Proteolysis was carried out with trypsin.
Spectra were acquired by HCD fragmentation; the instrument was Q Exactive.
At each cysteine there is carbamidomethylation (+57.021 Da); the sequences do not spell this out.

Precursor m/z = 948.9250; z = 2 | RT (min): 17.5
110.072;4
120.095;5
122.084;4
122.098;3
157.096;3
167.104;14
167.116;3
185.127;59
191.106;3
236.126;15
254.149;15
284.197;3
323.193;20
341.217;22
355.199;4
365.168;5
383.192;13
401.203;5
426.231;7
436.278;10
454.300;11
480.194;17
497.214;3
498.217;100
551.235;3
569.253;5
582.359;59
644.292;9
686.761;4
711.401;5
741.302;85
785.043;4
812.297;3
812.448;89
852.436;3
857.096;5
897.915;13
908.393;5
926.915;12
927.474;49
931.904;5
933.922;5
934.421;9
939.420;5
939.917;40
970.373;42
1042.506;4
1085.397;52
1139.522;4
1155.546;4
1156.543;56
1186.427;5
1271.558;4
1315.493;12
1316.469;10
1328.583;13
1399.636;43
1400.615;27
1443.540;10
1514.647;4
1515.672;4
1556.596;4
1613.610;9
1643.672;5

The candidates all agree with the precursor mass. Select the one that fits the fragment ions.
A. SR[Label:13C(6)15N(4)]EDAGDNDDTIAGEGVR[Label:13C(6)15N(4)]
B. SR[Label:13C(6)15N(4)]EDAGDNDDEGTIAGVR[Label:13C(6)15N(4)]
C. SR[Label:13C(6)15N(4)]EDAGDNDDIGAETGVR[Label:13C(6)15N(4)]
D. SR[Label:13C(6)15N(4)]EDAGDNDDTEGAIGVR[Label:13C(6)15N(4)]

Candidate D, SR[Label:13C(6)15N(4)]EDAGDNDDTEGAIGVR[Label:13C(6)15N(4)].

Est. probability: 99%
Marked peaks: 157.10 is int GV, 167.12 is y1-H2O, 185.13 is y1, 254.15 is b2, 284.20 is y2, 341.22 is y3, 355.20 is a3, 383.19 is b3, 454.30 is y4, 498.22 is b4, 551.24 is b5-H2O, 569.25 is b5, 582.36 is y6, 686.76 is b13++, 711.40 is y7, 741.30 is b7, 812.45 is y8, 927.47 is y9, 939.92 is p-H2O++, 970.37 is b9, 1042.51 is y10, 1085.40 is b10, 1139.52 is y11-NH3, 1156.54 is y11, 1186.43 is b11, 1271.56 is y12, 1315.49 is b12, 1328.58 is y13, 1399.64 is y14, 1443.54 is b14, 1514.65 is y15